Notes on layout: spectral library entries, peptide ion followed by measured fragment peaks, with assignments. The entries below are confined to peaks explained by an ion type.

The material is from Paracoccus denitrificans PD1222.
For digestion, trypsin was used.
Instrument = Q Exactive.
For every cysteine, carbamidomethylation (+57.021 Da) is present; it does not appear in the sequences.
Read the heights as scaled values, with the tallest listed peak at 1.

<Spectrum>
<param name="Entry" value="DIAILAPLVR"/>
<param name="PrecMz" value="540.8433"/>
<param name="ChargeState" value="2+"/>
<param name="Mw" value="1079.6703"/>
<MZ>86.097 157.134 175.120 185.129 199.181 201.124 227.175 229.119 298.215 300.156 413.241 467.297 484.328 555.362 668.445 781.533 852.571</MZ>
<I>1.00 0.19 0.16 0.16 0.04 0.90 0.05 0.60 0.06 0.69 0.06 0.05 0.27 0.42 0.64 0.24 0.37</I>
<ion>"imm L/I" "int. IA-CO" "y1" "int. IA" "int. IL-CO" "a2" "int. IL" "b2" "int. IAI" "b3" "b4" "y4-NH3" "y4" "y5" "y6" "y7" "y8"</ion>
</Spectrum>
Reliability: confident

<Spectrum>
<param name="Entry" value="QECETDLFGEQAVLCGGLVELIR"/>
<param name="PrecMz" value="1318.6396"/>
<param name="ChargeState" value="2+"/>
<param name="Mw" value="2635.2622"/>
<MZ>230.113 258.109 288.204 290.081 373.120 391.129 401.111 401.287 418.141 506.156 529.174 530.160 530.330 629.396 630.226 631.204 742.488 745.248 746.237 763.258 799.507 856.528 858.331 859.325 876.339 1005.410 1006.387 1016.557 1023.403 1129.640 1130.642 1228.706 1229.708 1299.748 1300.752 1310.140 1391.556 1392.551 1427.807 1428.808 1556.852 1613.880 1614.873 1760.942 1989.066</MZ>
<I>0.03 0.10 0.13 0.21 0.09 0.08 0.22 0.17 0.12 0.14 0.08 0.21 0.22 0.15 0.04 0.13 0.04 0.18 0.28 0.09 0.10 0.32 0.10 0.15 0.10 0.04 0.09 0.45 0.04 0.60 0.62 0.25 0.29 0.29 0.29 0.17 0.04 0.06 0.25 0.37 0.07 0.55 1.00 0.30 0.04</I>
<ion>"a2" "b2" "y2" "int. EC" "int. CET-H2O" "int. CET" "b3-NH3" "y3" "b3" "int. CETD" "b4-H2O" "b4-NH3" "y4" "y5" "b5-H2O" "b5-NH3" "y6" "b6-H2O" "b6-NH3" "b6" "y7" "y8" "b7-H2O" "b7-NH3" "b7" "b8-H2O" "b8-NH3" "y9" "b8" "y10" "y10 M+1" "y11" "y11 M+1" "y12" "y12 M+1" "precursor-NH3^2+" "b12-NH3" "b12-NH3 M+1" "y13" "y13 M+1" "y14" "y15" "y15 M+1" "y16" "y18"</ion>
</Spectrum>
Reliability: confident

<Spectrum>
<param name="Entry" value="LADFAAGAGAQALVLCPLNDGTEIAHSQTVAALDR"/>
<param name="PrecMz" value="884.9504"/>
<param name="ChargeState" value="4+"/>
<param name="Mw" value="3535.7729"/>
<MZ>274.121 300.156 314.171 325.187 371.177 403.229 405.179 440.215 518.261 545.304 549.288 589.296 670.009 670.338 717.355 745.418 784.901 842.422 899.437 955.983 960.512 973.484 1004.512 1044.510 1076.022 1084.524 1097.570 1141.063 1157.601 1168.588 1190.593 1256.670 1281.680 1568.803</MZ>
<I>0.06 0.16 0.06 0.08 0.05 0.05 0.05 0.07 0.07 0.07 0.04 0.05 0.05 0.07 0.13 0.05 0.11 0.08 0.07 0.07 0.39 0.18 1.00 0.47 0.05 0.35 0.21 0.27 0.25 0.23 0.05 0.14 0.06 0.13</I>
<ion>"int. LC" "b3" "y6-NH3^2+" "int. PLN" "int. LCP" "y3" "int. ADFA" "int. PLND" "b5" "y5" "y10^2+" "b6" "y19^3+" "y19^3+ M+1" "b8" "y7" "y15^2+" "y16^2+" "y17^2+" "y18^2+" "y9" "b11" "y19^2+" "b12" "y20-NH3^2+" "y20^2+" "y10" "y21^2+" "b13" "y11" "y22^2+" "b14" "y12" "y15"</ion>
</Spectrum>
Reliability: confident

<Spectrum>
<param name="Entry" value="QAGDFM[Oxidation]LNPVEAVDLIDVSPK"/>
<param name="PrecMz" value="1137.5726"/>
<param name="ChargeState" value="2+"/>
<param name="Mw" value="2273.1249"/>
<MZ>183.076 244.166 295.113 331.198 355.126 375.169 430.265 502.195 545.293 611.302 649.229 658.380 666.260 771.458 779.335 886.489 893.383 985.561 1056.588 1185.641 1381.761 1495.798 1608.891</MZ>
<I>0.05 0.30 0.05 0.41 0.20 0.08 0.12 0.47 0.22 0.08 0.66 0.09 0.06 0.07 0.07 0.11 0.07 0.08 0.25 0.18 1.00 0.30 0.11</I>
<ion>"b2-NH3" "y2" "int. FM[Oxidation]" "y3" "b4-NH3" "int. M[Oxidation]LN" "y4" "b5-NH3" "y5" "int. PVEAVD" "b6-NH3" "y6" "b6" "y7" "b7" "y8" "b8" "y9" "y10" "y11" "y13" "y14" "y15"</ion>
</Spectrum>
Reliability: confident

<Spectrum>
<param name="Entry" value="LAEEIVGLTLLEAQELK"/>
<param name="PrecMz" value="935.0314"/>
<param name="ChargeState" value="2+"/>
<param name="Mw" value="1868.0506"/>
<MZ>147.113 157.134 185.129 185.164 201.087 213.160 215.140 227.175 241.082 243.134 259.093 260.197 314.171 329.145 330.130 342.202 354.166 371.230 372.177 389.240 415.220 425.199 427.255 443.214 514.287 517.299 528.305 538.283 556.298 588.336 627.372 655.368 712.387 717.377 797.477 825.477 830.461 908.510 926.526 943.548 1044.594 1157.680 1214.700 1313.769 1426.855 1555.898</MZ>
<I>0.06 0.14 0.40 0.04 0.18 0.05 0.07 0.04 0.08 0.11 0.33 0.08 0.28 0.06 0.34 0.07 0.11 0.07 0.22 0.06 0.13 0.07 0.05 0.84 0.05 0.13 0.25 0.04 0.27 0.29 0.07 0.08 0.09 0.24 0.04 0.04 0.28 0.06 0.04 0.24 0.49 0.19 1.00 0.66 0.13 0.05</I>
<ion>"y1" "a2" "b2" "int. IV-CO" "int. AE" "int. IV" "int. LT" "int. LL" "int. EE-H2O" "int. EI" "int. EE" "y2" "b3" "int. EAQ" "int. AEE" "int. EIV" "int. EEI-H2O" "y3-H2O" "int. EEI" "y3" "a4" "b4-H2O" "int. LLEA" "b4" "y9-NH3^2+" "y4" "a5" "b5-H2O" "b5" "y5" "a6" "b6" "b7" "y6" "a8" "b8" "y7" "b9-H2O" "b9" "y8" "y9" "y10" "y11" "y12" "y13" "y14"</ion>
</Spectrum>
Reliability: confident

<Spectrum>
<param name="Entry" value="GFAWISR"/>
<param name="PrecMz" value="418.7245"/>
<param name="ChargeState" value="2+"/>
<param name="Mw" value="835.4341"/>
<MZ>60.046 86.097 112.087 120.081 158.093 159.092 175.119 177.102 187.087 201.123 205.098 245.124 258.124 262.151 272.648 276.135 281.160 358.208 375.236 409.719 561.314 632.352</MZ>
<I>0.02 0.34 0.02 1.00 0.05 0.19 0.22 0.86 0.06 0.01 0.39 0.04 0.13 0.10 0.04 0.05 0.02 0.05 0.28 0.05 0.32 0.37</I>
<ion>"imm S" "imm L/I" "imm R-NH3" "imm F" "y1-NH3" "imm W" "y1" "a2" "b2-H2O" "int. IS" "b2" "y2-NH3" "b3-H2O" "y2" "y4-NH3^2+" "b3" "y4^2+" "y3-NH3" "y3" "precursor-H2O^2+" "y4" "y5"</ion>
</Spectrum>
Reliability: confident